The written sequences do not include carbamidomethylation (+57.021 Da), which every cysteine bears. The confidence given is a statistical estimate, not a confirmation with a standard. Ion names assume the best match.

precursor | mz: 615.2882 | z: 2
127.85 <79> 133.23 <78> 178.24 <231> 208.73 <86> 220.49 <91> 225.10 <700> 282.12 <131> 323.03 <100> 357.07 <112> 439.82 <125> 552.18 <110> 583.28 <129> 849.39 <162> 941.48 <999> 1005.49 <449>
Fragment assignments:
m/z 225.10: b2
m/z 282.12: b3
m/z 849.39: y7
m/z 941.48: y9-CH4SO
m/z 1005.49: y9
Top candidate: SHGVNNADM[Oxidation]IR 90%
Modifications: oxidation on M9
Molecular formula: C48H80N18O18S
Precursor neutral mass: 1228.562 Da

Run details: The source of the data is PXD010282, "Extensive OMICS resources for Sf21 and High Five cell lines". Species listed for the study: Spodoptera frugiperda and Trichoplusia ni. Experimental condition: strain: High Five; material: cells; extract: tryptic peptides, high pH reversed-phase prefractionated; method: MaxQuant Andromeda peak list, HCD FTMS. Digested with trypsin. Processing: isotope clusters collapsed and converted to charge 1; other peaks left as measured.